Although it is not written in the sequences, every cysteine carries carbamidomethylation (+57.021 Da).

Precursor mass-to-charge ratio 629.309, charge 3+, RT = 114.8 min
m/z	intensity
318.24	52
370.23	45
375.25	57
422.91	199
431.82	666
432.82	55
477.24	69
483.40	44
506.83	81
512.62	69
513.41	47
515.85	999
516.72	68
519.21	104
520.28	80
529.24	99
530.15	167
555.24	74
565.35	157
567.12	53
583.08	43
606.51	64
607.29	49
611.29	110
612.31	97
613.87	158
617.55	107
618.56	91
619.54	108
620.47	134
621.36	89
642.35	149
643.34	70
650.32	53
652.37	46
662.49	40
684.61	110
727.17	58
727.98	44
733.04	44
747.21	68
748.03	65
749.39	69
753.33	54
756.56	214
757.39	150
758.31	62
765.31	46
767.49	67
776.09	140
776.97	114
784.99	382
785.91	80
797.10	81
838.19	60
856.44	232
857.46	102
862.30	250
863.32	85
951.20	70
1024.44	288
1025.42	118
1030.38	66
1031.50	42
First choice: GFIGPGIDVPAPDMGTGER (0.99)
Elemental formula: C82H128N22O27S
Intensity explained: 60%
Backbone bonds with an ion: 11 of 18
Precursor neutral mass: 1884.905 Da
Explained peaks:
318.24  b3
375.25  b4
431.82  y8²⁺
477.24  b10²⁺
506.83  y10-H2O²⁺
515.85  y10²⁺
519.21  y5
529.24  b6
565.35  y11²⁺
613.87  y12-H2O²⁺
642.35  b7
643.34  b7 M+1
650.32  y6
684.61  b14²⁺
756.56  y15²⁺
765.31  y7
784.99  y16²⁺
856.44  b9
857.46  b9 M+1
862.30  y8
863.32  y8 M+1
1024.44  b11
1025.42  b11 M+1
1030.38  y10
1031.50  y10 M+1

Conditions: Sampled organism(s): Magallana gigas. Sample details: material: gill mitochondria; extract: phosphoprotein-enriched mitochondrial proteins. The enzyme used for digestion was trypsin. Fragmentation: CID. Low-resolution MS/MS; allow 0.5 m/z on fragment masses.